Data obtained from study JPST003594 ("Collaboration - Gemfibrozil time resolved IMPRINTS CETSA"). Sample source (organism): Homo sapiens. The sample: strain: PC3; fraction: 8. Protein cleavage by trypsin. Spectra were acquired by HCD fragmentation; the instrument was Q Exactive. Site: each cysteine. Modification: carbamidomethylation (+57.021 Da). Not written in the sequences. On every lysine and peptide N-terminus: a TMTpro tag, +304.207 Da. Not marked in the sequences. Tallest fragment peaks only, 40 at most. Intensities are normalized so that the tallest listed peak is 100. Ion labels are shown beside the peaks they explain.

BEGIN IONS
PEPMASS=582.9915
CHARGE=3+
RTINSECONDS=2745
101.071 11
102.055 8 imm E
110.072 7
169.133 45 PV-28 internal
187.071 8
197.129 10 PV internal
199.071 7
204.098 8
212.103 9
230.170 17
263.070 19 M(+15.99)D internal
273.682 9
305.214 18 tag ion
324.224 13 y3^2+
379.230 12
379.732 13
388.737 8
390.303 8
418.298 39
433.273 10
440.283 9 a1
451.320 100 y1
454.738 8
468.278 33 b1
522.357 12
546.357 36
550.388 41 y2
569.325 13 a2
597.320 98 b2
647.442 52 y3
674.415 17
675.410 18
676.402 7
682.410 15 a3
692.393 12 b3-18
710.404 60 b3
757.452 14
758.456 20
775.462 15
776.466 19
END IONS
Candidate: YEIM(+15.99)DGAPVK, very high
Calculated mass: 1745.9519 Da
Precursor error: +0.4 ppm
Matched intensity: 62%
Protein match: Vacuolar protein sorting-associated protein 26A (VPS26A, O75436)
Protein's organism: Homo sapiens